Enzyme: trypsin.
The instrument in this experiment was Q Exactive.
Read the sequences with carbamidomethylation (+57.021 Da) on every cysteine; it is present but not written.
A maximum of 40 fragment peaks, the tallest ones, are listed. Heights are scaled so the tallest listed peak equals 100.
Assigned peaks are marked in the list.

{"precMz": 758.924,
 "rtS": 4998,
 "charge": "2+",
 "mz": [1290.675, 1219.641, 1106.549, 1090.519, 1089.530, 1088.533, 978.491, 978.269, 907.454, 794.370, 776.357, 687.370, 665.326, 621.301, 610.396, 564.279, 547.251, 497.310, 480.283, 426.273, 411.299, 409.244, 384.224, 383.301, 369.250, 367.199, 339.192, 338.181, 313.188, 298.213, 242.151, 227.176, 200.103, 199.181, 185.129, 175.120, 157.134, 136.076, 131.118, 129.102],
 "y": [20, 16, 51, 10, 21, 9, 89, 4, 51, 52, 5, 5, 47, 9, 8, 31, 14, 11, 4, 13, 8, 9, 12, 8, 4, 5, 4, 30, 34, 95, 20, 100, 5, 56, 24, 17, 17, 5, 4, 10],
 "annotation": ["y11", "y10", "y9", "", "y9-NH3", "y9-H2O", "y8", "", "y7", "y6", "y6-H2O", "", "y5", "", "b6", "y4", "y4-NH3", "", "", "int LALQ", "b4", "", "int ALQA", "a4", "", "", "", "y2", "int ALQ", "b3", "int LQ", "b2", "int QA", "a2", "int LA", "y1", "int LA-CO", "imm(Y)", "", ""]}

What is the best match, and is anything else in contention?
LLALQAIETPEYR
Match probability: 0.99
Could also be: -

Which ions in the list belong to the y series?
y1, y2, y4, y5, y6, y7, y8, y9, y10 and y11.

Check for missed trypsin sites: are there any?
Count: 0.

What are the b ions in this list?
b2, b3, b4 and b6.